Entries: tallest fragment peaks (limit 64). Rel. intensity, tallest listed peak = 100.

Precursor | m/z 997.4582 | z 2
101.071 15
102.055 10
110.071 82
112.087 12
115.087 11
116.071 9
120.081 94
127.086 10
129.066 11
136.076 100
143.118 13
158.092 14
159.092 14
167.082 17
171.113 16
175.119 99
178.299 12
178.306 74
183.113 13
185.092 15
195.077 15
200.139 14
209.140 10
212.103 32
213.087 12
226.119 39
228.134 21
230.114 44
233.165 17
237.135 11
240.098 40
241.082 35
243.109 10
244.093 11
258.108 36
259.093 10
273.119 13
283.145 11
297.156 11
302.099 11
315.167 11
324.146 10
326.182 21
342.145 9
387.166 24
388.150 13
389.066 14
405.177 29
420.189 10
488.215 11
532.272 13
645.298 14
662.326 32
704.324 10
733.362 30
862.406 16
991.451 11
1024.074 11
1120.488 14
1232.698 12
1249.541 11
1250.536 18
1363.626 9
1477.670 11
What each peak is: 175.119 is y1, 662.326 is y5, 733.362 is y6, 862.406 is y7, 991.451 is y8, 1120.488 is y9, 1249.541 is y10, 258.108 is b2, 405.177 is b3, 158.092 is y1-NH3, 273.119 is y2-NH3, 420.189 is y3-NH3, 645.298 is y5-NH3, 240.098 is b2-H2O, 241.082 is b2-NH3, 387.166 is b3-H2O, 388.150 is b3-NH3, 101.071 is a1, 230.114 is a2, 200.139 is internal-IN-CO, 226.119 is internal-PQ, 228.134 is internal-IN, 259.093 is internal-EE, 297.156 is internal-APQ, 488.215 is internal-PQFD, 102.055 is Imm-E, 112.087 is Imm-R-NH3, 120.081 is Imm-F
Top candidate: QEFINLEEEEAPQFDR
Match confidence: 99%
Chemical formula: C87H128N22O32
Explained intensity: 51%
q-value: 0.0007
Precursor neutral mass: 1992.902 Da

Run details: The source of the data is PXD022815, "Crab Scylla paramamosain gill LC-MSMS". This one is from Scylla paramamosain. Proteolysis was carried out with trypsin. Acquired on Orbitrap Fusion Lumos with HCD.